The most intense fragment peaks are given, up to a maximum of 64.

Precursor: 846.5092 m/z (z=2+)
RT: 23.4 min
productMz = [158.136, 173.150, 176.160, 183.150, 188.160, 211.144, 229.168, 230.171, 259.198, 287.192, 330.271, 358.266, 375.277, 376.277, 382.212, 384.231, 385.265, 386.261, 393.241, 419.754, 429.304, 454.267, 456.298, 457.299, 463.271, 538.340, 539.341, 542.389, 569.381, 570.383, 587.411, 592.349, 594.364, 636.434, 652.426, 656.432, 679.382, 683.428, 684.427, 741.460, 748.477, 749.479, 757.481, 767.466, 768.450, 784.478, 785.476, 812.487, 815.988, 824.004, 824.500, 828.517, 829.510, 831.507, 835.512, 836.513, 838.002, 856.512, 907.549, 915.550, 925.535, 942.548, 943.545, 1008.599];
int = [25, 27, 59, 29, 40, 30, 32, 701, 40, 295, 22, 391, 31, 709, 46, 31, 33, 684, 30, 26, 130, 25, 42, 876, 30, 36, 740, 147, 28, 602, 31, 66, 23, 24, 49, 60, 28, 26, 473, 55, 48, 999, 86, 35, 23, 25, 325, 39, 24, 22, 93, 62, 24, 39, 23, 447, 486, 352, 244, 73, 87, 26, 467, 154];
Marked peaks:
* 376.277 = y1 +K[TMT6plex]
* 539.341 = y2 +Y
* 652.426 = y3 +I
* 749.479 = y4 +P
* 836.513 = y5 +S
* 907.549 = y6 +A
* 1008.599 = y7 +T
* 287.192 = b1 +[TMT6plex]-G
* 386.261 = b2 +V
* 457.299 = b3 +A
* 570.383 = b4 +L
* 684.427 = b5 +N
* 785.476 = b6 +T
* 856.512 = b7 +A
* 943.545 = b8 +S
* 767.466 = b6-H2O
* 768.450 = b6-NH3
* 925.535 = b8-H2O
* 259.198 = a1
* 358.266 = a2
* 429.304 = a3
* 542.389 = a4
* 656.432 = a5
* 757.481 = a6
* 828.517 = a7
* 915.550 = a8
* 838.002 = parent-NH3^2
* 183.150 = int(PI-CO)
* 211.144 = int(PI)
* 230.171 = tag ion
Top hit: [TMT6plex]-GVALNTASPIYK[TMT6plex]
Certainty: 99%
Modified residues: a TMT 6/10/11-plex tag on the N-terminus and a TMT 6/10/11-plex tag on K12; Calculated monoisotopic mass: 1691.0024 Da; Matched intensity: 89%; Neutral mass: 1691.004 Da; Residues whose order the peaks leave open: none

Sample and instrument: In terms of species, the sample is from Chlamydomonas reinhardtii. Recorded for this sample: material: extracellular vesicles from culture medium. enzyme=trypsin. Instrument: Orbitrap Fusion, HCD.